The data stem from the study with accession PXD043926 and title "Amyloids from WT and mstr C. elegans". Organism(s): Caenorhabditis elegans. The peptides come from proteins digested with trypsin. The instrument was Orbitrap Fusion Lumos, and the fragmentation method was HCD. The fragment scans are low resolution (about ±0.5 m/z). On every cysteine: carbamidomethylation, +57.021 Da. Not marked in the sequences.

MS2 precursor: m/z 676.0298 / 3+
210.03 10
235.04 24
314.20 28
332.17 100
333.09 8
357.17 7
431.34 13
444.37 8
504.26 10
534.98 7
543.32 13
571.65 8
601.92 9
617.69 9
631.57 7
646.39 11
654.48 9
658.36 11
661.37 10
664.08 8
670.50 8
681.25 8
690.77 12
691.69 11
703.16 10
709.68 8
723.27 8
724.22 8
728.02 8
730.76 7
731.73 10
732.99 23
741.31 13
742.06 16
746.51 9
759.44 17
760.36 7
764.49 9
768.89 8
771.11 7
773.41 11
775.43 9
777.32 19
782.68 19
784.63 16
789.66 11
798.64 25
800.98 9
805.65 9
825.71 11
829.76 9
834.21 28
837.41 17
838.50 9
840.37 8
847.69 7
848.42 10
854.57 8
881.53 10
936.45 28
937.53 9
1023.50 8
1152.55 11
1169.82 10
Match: KFLDGIYVSEKTTIVPTD
Confidence: 0.99
Formula: C93H148N20O30
Precursor error: +0.3 ppm
Intensity explained: 39%
Bonds covered: 10 of 17
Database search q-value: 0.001
Residues the ladder does not order: K1-D4, G5-Y7, T17-D18
Peak labels:
210.03 10 ?
235.04 24 y2
314.20 28 ?
332.17 100 y3
333.09 8 ?
357.17 7 ?
431.34 13 ?
444.37 8 ?
504.26 10 b4
534.98 7 ?
543.32 13 b5-H2O
571.65 8 ?
601.92 9 ?
617.69 9 ?
631.57 7 ?
646.39 11 a6
654.48 9 ?
658.36 11 ?
661.37 10 ?
664.08 8 ?
670.50 8 ?
681.25 8 ?
690.77 12 ?
691.69 11 ?
703.16 10 ?
709.68 8 ?
723.27 8 ?
724.22 8 ?
728.02 8 ?
730.76 7 ?
731.73 10 ?
732.99 23 b13-H2O++
741.31 13 ?
742.06 16 b13++
746.51 9 y7
759.44 17 ?
760.36 7 ?
764.49 9 ?
768.89 8 ?
771.11 7 ?
773.41 11 ?
775.43 9 ?
777.32 19 ?
782.68 19 ?
784.63 16 ?
789.66 11 ?
798.64 25 b14++
800.98 9 ?
805.65 9 ?
825.71 11 ?
829.76 9 ?
834.21 28 ?
837.41 17 b7
838.50 9 b7 isotope
840.37 8 ?
847.69 7 ?
848.42 10 b15++
854.57 8 ?
881.53 10 ?
936.45 28 b8
937.53 9 b8 isotope
1023.50 8 b9
1152.55 11 b10
1169.82 10 ?